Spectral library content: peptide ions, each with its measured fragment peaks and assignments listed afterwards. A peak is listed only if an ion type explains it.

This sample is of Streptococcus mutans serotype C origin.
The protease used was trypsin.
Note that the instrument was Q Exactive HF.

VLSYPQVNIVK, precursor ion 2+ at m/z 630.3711
[129.102, 11%] "y1-H2O"
[136.075, 27%] "imm Y"
[147.113, 10%] "y1"
[173.128, 16%] "int. LS-CO"
[183.112, 7%] "int. LS-H2O"
[185.165, 89%] "a2"
[201.123, 12%] "int. LS"
[213.159, 50%] "b2"
[226.118, 22%] "int. PQ"
[228.134, 5%] "int. QV"
[246.181, 6%] "y2"
[282.181, 35%] "b3-H2O"
[300.191, 22%] "b3"
[325.186, 17%] "int. PQV"
[327.203, 8%] "int. VNI"
[399.246, 23%] "y7^2"
[439.229, 20%] "int. PQVN"
[473.308, 14%] "y4"
[552.312, 25%] "int. PQVNI"
[572.375, 13%] "y5"
[651.382, 10%] "int. PQVNIV"
[700.434, 8%] "y6"
[797.487, 100%] "y7"
[960.554, 11%] "y8"
[1047.582, 37%] "y9"
Est. probability: 99%